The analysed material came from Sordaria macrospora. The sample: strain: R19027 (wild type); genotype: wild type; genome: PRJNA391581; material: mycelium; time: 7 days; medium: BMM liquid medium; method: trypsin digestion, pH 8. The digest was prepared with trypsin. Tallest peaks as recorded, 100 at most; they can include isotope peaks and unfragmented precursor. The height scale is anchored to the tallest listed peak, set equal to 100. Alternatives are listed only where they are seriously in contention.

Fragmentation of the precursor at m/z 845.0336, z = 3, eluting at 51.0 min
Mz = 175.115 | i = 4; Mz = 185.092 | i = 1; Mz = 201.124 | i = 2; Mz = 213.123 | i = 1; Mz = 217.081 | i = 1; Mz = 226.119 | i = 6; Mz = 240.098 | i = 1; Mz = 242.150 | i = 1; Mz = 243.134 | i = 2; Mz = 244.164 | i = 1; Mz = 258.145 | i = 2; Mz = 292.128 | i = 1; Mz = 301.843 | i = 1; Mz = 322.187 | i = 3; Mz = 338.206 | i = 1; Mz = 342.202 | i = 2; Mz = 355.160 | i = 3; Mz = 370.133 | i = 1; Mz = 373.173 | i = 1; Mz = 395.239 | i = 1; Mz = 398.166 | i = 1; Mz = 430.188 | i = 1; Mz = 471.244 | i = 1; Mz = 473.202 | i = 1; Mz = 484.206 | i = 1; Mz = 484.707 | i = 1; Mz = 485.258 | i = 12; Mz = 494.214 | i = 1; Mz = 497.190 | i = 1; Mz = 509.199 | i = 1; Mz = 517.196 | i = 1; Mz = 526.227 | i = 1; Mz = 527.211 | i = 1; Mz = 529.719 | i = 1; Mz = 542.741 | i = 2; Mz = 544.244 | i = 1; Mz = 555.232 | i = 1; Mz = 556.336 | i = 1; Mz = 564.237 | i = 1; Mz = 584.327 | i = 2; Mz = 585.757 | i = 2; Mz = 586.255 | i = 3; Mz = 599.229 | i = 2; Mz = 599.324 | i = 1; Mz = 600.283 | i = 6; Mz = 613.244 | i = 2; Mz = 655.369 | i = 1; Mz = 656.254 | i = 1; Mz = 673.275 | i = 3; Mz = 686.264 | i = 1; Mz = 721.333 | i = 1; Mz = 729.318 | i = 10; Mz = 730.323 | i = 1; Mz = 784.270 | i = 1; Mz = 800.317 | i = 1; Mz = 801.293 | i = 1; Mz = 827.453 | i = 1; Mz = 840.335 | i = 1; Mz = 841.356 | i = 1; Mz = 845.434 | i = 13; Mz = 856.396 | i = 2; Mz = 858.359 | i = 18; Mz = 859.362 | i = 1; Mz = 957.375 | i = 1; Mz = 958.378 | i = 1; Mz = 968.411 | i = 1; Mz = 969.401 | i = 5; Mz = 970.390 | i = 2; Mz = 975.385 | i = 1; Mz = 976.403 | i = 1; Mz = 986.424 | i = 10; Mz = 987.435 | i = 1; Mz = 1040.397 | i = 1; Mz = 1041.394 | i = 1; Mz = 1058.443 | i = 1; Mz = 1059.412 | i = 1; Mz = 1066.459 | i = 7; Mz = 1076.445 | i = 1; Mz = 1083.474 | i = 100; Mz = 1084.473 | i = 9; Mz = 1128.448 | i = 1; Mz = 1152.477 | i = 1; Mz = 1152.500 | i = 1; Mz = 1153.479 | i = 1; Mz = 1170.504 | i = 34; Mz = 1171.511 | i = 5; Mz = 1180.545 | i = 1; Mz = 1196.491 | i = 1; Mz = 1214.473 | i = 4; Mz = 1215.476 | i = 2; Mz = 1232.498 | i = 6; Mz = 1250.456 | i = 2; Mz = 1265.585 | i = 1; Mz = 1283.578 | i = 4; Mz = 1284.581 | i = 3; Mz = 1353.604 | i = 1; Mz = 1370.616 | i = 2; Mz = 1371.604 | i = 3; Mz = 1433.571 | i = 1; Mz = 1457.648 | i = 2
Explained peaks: 185.092 int(SP), 201.124 int(VT), 217.081 int(TD), 226.119 int(PQ), 243.134 y3++, 258.145 b3, 292.128 y4-NH3++, 322.187 y2, 355.160 b4-H2O, 373.173 b4, 430.188 b5, 484.206 int(PQEE), 484.707 y7-H2O++, 485.258 y3, 526.227 b6-H2O, 527.211 b6-NH3, 544.244 b6, 585.757 y9++, 599.229 int(PQEED), 600.283 y4, 656.254 b7-NH3, 673.275 b7, 729.318 y5, 730.323 y5 iso1, 800.317 b9-NH3, 858.359 y6, 859.362 y6 iso1, 957.375 b11-H2O, 958.378 b11-H2O iso1, 968.411 y7-H2O, 969.401 y7-NH3, 975.385 b11, 986.424 y7, 987.435 y7 iso1, 1058.443 b12-H2O, 1059.412 b12-NH3, 1066.459 y8-NH3, 1076.445 b12, 1083.474 y8, 1084.473 y8 iso1, 1152.500 y9-H2O, 1153.479 y9-NH3, 1170.504 y9, 1171.511 y9 iso1, 1232.498 b14-H2O, 1265.585 y10-H2O, 1283.578 y10, 1284.581 y10 iso1, 1353.604 y11-NH3, 1370.616 y11, 1457.648 y12
Best candidate: GVTDGNEGSGTTSSLSPQEEDYFR
Probability correct: 0.99
Modified residues: none | Calculated monoisotopic mass: 2532.0888 Da | Precursor error: -3.9 ppm | From protein: DNA replication complex GINS protein PSF1 (SMACR_05732, A0A8S8ZHX9) | Precursor neutral mass: 2532.079 Da | Stretches of unproven order: G1-T3, G8-T11, F23-R24